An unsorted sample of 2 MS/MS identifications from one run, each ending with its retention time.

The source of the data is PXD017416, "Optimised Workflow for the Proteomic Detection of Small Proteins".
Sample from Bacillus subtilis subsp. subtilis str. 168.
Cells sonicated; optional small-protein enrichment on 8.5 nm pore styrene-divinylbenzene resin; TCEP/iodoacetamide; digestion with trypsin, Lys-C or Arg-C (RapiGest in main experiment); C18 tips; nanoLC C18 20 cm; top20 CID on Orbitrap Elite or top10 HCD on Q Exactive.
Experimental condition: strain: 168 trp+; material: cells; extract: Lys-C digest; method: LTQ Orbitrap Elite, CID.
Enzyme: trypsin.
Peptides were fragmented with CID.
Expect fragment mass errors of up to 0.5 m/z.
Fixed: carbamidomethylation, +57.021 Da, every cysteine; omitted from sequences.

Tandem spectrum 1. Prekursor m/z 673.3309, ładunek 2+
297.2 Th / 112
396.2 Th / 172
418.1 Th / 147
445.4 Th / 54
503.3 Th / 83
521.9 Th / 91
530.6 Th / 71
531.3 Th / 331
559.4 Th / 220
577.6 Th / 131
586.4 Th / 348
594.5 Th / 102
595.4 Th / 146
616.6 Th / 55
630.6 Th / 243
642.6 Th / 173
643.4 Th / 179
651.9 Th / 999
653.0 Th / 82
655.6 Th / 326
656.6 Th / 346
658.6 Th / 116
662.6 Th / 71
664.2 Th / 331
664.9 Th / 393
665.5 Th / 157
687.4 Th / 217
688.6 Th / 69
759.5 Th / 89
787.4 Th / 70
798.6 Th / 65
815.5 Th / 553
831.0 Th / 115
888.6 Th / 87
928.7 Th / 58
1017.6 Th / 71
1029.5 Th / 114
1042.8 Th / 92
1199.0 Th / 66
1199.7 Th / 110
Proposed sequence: [Carbamyl]-MENIQQNQGLK
Match probability: 90%
Interpreted peaks: b3 418.1, y4 445.4, a4 503.3, y9(2+) 521.9, b4 531.3, y5 559.4, y10-18(2+) 577.6, y10(2+) 586.4, p-18(2+) 664.2, y6 687.4, y6+i 688.6, b6 787.4, y7-17 798.6, y7 815.5, y8 928.7, b8 1029.5, y9 1042.8, b10 1199.7
Recorded at 61.9 min

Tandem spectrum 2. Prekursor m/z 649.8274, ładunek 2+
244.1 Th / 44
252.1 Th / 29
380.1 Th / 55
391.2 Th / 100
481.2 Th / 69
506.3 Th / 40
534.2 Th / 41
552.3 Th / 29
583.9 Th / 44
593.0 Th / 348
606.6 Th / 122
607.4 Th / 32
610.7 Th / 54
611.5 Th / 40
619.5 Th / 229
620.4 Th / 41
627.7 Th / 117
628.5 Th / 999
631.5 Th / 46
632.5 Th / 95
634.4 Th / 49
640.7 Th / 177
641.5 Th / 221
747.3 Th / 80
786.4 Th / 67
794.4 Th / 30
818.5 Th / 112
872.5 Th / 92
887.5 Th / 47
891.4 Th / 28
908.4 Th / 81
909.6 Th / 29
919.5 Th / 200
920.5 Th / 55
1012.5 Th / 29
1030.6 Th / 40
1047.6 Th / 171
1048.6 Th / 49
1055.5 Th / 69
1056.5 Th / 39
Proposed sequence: [Carbamyl]-AHQTALQDFPK
Match probability: 85%
Interpreted peaks: y2 244.1, b2 252.1, b3 380.1, y3 391.2, b4 481.2, y4 506.3, b5-18 534.2, b5 552.3, y10(2+) 593.0, y5 634.4, p-18(2+) 640.7, y6 747.3, y7 818.5, b8-17 891.4, b8 908.4, b8+i 909.6, y8 919.5, y8+i 920.5, y9-17 1030.6, y9 1047.6, y9+i 1048.6, b9 1055.5, b9+i 1056.5
Recorded at 55.2 min